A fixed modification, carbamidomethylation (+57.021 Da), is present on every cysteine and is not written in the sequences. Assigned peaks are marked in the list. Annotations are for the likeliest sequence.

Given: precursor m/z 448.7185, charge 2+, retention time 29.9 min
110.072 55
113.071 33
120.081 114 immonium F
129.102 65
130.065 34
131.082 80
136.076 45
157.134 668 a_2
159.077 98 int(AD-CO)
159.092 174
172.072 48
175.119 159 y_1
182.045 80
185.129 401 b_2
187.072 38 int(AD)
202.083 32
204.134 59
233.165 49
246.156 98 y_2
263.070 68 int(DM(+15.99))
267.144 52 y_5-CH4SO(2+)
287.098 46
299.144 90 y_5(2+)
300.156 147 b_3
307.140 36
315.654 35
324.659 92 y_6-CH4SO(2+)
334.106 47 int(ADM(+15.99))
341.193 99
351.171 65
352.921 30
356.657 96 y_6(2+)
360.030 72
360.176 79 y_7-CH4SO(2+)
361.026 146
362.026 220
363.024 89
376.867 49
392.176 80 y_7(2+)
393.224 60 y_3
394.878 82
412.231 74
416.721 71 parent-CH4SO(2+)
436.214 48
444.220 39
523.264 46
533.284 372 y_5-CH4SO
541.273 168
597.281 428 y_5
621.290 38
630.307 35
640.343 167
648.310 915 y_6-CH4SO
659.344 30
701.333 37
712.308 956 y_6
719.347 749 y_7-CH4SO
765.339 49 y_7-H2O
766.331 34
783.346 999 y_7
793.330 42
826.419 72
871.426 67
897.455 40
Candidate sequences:
#1 IADM(+15.99)GFAR | firm
Monoisotopic mass: 895.4222 Da; Observed mass: 895.422 Da

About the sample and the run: Taxonomy: Homo sapiens. The sample was digested using trypsin. Fragmentation method: HCD.